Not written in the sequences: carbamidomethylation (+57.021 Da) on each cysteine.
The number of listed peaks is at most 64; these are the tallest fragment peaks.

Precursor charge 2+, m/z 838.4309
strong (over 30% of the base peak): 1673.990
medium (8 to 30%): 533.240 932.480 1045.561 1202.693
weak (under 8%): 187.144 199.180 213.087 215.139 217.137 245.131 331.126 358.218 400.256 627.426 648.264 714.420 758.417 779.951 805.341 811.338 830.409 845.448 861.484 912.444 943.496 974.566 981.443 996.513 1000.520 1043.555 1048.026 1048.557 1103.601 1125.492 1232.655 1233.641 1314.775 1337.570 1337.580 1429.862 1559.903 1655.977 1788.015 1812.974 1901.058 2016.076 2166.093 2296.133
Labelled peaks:
ion	m/z
y4	400.256
y7	714.420
y8	861.484
y9	974.566
y10	1103.601
y11	1232.655
b3	331.126
Proposed peptides:
- SDQLEELFSQVGPVK: fairly high, 90%
Chemical formula: C74H118N18O26 | Calculated monoisotopic mass: 1674.8465 Da | Precursor error: +0.5 ppm | Matched intensity: 6% | Bond coverage: 7 of 14 | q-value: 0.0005 | Organism: Mus musculus | Measured neutral mass: 1674.847 Da | Order not shown by the fragments: S1-Q3, S9-V11, G12-K15

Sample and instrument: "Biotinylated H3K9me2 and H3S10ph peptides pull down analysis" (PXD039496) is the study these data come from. The sample is from Mus musculus. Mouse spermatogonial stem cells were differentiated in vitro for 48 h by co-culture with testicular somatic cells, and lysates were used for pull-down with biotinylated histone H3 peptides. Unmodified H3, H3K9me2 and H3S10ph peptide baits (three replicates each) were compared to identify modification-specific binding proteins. Recorded for this sample: strain: EGFP-SSC cell line; material: spermatogonial stem cell lysate; treatment: H3K9me2 peptide bait; time: 48 h differentiation co-culture; extract: biotin-streptavidin peptide pull-down, on-bead digest. The proteins had been digested by trypsin. Spectra were acquired on Orbitrap Fusion Lumos. These are deconvoluted peaks, so an ion of higher charge, the precursor included, can appear at its 1+ m/z.